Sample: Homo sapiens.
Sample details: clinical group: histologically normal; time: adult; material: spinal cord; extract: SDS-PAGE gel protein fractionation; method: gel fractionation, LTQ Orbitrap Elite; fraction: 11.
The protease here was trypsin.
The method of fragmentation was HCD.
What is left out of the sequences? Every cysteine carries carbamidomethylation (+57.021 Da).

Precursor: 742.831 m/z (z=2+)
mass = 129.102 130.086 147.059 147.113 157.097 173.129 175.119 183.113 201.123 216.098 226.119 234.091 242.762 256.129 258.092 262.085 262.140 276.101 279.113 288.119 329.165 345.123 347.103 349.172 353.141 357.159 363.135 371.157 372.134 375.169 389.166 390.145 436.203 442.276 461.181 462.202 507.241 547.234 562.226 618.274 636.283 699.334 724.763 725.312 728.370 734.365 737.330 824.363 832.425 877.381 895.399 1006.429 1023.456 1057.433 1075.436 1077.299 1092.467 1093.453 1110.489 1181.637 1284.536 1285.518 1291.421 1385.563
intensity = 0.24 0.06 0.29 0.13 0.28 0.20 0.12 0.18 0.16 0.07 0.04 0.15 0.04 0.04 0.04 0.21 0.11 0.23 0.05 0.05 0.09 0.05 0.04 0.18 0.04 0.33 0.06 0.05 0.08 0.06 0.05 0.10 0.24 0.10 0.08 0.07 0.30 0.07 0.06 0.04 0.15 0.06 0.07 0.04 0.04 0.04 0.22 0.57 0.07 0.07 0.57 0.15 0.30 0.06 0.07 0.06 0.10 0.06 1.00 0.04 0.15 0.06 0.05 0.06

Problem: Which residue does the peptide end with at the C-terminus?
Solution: Residue: lysine (K).

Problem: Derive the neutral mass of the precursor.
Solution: The value is 1483.647 Da, the product of (m/z − 1.00728) and 2.

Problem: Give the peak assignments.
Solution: y1 +K at 147.113, y2 +D at 262.140, y3 +S at 349.172, y4 +S at 436.203, y5 +A at 507.241, y6 +E at 636.283, y7 +T at 737.330, y8 +S at 824.363, y9 +A at 895.399, y10 +Q at 1023.456, y11 +S at 1110.489, b3 +(+43.01)-VTM at 375.169, b4 +S at 462.202, y1-H2O at 129.102, y1-NH3 at 130.086, y6-H2O at 618.274, y10-NH3 at 1006.429, y11-NH3++ at 547.234, b2-H2O at 226.119, b3-H2O at 357.159, internal SQ at 216.098, internal EAS at 288.119, internal ASTE at 389.166

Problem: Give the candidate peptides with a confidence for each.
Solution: (+43.01)-VTMSQASTEASSDK
Certainty: very high, 99%

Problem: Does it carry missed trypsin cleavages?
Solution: No missed sites.

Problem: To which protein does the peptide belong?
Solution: Protein-arginine deiminase type-2 (PADI2, Q9Y2J8), residues 79 to 92.

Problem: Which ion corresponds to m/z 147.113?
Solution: m/z 147.113, ion y1, the last residue (K), charge 1+.